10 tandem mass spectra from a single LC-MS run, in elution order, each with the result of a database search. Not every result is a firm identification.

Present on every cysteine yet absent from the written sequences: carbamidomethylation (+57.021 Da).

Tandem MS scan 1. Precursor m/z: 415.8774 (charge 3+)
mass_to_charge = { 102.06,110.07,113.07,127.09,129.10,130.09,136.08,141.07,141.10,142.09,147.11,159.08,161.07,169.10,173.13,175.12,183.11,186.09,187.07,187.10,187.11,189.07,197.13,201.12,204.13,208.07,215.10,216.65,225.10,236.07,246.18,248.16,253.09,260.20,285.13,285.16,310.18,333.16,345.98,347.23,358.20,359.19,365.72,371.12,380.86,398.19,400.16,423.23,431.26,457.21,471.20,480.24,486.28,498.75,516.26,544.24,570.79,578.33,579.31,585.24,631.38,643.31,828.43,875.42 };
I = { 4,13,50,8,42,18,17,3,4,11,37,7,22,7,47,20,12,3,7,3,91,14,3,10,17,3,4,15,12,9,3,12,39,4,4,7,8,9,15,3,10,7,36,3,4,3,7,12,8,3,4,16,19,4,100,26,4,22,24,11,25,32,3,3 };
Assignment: DVGEDNIATRR
Est. probability: 70%
Labelled peaks: 102.06 imm. E; 175.12 y(1); 187.11 a(2); 215.10 b(2); 365.72 y(6)²⁺; 423.23 y(7)²⁺; 486.28 y(4)-NH3; 516.26 y(9)²⁺; 828.43 y(7)-NH3

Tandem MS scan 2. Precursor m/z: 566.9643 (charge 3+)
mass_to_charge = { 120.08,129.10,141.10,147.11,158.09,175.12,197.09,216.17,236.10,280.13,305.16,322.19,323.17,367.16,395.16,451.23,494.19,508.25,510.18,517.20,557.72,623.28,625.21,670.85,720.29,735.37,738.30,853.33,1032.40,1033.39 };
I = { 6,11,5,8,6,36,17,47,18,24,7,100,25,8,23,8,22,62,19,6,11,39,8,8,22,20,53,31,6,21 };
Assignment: unknown

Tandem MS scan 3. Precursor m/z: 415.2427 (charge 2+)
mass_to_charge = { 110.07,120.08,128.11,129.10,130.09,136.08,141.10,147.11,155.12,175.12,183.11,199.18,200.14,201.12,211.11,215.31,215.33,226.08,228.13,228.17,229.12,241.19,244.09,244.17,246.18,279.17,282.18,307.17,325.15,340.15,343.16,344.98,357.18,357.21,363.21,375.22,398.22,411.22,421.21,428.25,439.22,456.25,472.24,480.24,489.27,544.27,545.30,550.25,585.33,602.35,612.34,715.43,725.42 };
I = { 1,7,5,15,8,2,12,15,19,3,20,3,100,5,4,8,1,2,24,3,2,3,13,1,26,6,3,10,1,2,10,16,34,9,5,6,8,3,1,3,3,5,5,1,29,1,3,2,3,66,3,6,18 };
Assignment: NIINEVK
Est. probability: 98%
Bond coverage: 6 of 6
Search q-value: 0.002
Stretches of unproven order: none
Labelled peaks: 129.10 y(1)-H2O; 130.09 y(1)-NH3; 147.11 y(1); 200.14 a(2); 201.12 EV-CO internal; 211.11 b(2)-NH3; 226.08 NE-H2O internal; 228.13 b(2); 228.17 y(2)-H2O; 229.12 EV internal; 244.09 NE internal; 246.18 y(2); 325.15 NEV-H2O internal; 343.16 NEV internal; 357.18 INE internal; 357.21 y(3)-H2O; 375.22 y(3); 456.25 INEV internal; 472.24 y(4)-NH3; 489.27 y(4); 585.33 y(5)-NH3; 602.35 y(5); 715.43 y(6)

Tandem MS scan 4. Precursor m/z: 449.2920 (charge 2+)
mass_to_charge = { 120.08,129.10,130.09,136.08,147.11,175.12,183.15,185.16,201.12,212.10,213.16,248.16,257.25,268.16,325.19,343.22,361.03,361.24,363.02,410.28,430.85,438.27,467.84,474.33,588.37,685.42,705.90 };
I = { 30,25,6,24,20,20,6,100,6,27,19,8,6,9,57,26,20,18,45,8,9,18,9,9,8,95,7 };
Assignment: IVPNLITK
Est. probability: 98%
Bond coverage: 6 of 7
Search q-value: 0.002
Stretches of unproven order: I1-V2
Labelled peaks: 129.10 y(1)-H2O; 130.09 y(1)-NH3; 147.11 y(1); 185.16 a(2); 212.10 PN internal; 213.16 b(2); 248.16 y(2); 325.19 PNL internal; 343.22 y(6)²⁺; 361.24 y(3); 438.27 PNLI internal; 474.33 y(4); 588.37 y(5); 685.42 y(6)

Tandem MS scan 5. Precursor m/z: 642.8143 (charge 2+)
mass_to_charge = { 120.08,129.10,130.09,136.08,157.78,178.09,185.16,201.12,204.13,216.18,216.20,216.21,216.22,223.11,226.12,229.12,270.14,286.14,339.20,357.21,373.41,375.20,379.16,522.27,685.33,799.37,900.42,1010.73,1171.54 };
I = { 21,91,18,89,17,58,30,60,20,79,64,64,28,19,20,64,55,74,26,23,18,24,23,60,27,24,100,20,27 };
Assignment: unknown

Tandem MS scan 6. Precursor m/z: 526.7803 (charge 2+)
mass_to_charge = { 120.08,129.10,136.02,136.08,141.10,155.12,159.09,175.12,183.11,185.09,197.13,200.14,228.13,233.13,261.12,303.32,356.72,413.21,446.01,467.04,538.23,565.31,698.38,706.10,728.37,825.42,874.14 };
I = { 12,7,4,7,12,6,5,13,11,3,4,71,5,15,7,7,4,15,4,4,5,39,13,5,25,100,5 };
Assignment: NIPYYNLR
Est. probability: 80%
Labelled peaks: 136.08 imm. Y; 175.12 y(1); 200.14 a(2); 228.13 b(2); 233.13 PY-CO internal; 261.12 PY internal; 413.21 y(6)²⁺; 538.23 PYYN internal; 565.31 y(4); 728.37 y(5); 825.42 y(6)

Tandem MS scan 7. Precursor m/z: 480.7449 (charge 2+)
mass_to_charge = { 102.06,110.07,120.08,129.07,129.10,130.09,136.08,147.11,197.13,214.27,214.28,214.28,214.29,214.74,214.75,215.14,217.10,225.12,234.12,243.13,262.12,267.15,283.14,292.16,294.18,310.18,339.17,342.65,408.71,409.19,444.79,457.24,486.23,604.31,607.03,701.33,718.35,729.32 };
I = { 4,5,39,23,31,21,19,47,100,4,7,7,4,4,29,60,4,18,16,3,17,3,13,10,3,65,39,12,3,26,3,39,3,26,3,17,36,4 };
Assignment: EINFFYK
Est. probability: 95%
Bond coverage: 5 of 6
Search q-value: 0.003
Stretches of unproven order: E1-I2
Labelled peaks: 102.06 a(1); 120.08 imm. F; 129.10 y(1)-H2O; 130.09 y(1)-NH3; 136.08 imm. Y; 147.11 y(1); 215.14 a(2); 225.12 b(2)-H2O; 234.12 NF-CO internal; 243.13 b(2); 262.12 NF internal; 292.16 y(2)-H2O; 310.18 y(2); 339.17 b(3)-H2O; 409.19 NFF internal; 457.24 y(3); 486.23 b(4)-H2O; 604.31 y(4); 701.33 y(5)-NH3; 718.35 y(5)

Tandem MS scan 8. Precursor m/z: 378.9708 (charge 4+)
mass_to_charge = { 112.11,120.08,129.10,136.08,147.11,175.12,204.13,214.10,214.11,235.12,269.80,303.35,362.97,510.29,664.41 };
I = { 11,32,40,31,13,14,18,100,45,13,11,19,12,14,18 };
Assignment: not identified

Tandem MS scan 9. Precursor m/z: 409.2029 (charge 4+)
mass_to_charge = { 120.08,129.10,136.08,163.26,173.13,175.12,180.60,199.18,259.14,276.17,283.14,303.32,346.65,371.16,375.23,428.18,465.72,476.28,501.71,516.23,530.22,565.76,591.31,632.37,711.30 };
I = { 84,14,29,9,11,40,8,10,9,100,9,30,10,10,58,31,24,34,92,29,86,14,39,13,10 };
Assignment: none found

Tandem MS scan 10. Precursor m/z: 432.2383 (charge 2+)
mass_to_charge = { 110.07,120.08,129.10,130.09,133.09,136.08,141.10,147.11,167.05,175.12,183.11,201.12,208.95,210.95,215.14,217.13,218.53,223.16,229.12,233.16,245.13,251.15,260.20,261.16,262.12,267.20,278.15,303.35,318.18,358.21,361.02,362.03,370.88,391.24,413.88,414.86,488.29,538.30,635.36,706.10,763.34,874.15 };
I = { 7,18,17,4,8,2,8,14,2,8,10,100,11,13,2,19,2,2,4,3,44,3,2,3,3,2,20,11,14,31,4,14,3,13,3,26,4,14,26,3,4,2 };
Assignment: DLPFIMK
Est. probability: 85%
Bond coverage: 5 of 6
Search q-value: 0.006
Stretches of unproven order: D1-L2
Labelled peaks: 120.08 imm. F; 129.10 y(1)-H2O; 130.09 y(1)-NH3; 147.11 y(1); 201.12 a(2); 217.13 PF-CO internal; 229.12 b(2); 233.16 FI-CO internal; 245.13 PF internal; 261.16 FI internal; 278.15 y(2); 318.18 y(5)²⁺; 358.21 LPF internal; 391.24 y(3); 538.30 y(4); 635.36 y(5)

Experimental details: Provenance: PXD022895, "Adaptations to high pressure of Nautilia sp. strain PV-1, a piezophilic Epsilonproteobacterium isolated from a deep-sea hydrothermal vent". The sample was prepared from Nautilia sp. PV-1. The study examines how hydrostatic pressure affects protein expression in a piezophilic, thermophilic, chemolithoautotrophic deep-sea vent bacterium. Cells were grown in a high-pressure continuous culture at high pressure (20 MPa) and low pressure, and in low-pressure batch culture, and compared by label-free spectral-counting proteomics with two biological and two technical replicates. Cells lysed in Laemmli buffer with sonication and urea, SDS-PAGE gel bands trypsin-digested, peptides desalted on a precolumn and separated on a 75 µm nano column; label-free spectral counting on Q Exactive HF with nanoelectrospray. Recorded for this sample: strain: PV-1; material: cells; genome: NZ_CP026530. Proteins were digested with trypsin. For these measurements the instrument was Q Exactive HF.